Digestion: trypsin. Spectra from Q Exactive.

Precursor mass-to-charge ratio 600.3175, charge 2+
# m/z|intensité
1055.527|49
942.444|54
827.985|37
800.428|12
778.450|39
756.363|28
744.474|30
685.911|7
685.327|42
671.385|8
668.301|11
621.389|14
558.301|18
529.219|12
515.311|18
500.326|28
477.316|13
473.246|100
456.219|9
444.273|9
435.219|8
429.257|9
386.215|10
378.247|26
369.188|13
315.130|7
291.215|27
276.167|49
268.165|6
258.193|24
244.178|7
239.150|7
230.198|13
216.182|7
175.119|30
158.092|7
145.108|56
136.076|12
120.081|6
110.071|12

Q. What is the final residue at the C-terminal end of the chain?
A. That is arginine (R).

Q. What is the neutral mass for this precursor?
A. Result 1198.620 Da; calc: (m/z − 1.00728) × 2.

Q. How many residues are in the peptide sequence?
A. Length: 9 residues.

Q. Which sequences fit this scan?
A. (+144.10)-LWAPDSPNR (99%)

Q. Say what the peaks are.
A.
mz,ion
145.108,intact tag
158.092,y1-17
175.119,y1
230.198,a1
258.193,b1
369.188,y3-17
386.215,y3
444.273,b2
456.219,y4-17
473.246,y4
515.311,b3
668.301,y6-17
685.327,y6
756.363,y7
942.444,y8

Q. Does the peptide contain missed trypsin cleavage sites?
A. No missed sites.

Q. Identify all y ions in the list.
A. y1, y3, y4, y6, y7 and y8.

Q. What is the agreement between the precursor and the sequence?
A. The mass error is -1.0 ppm, as the calculated m/z is 600.3181.

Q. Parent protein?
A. Phospholipase A-2-activating protein (Plaa, P27612), residues 45 to 53.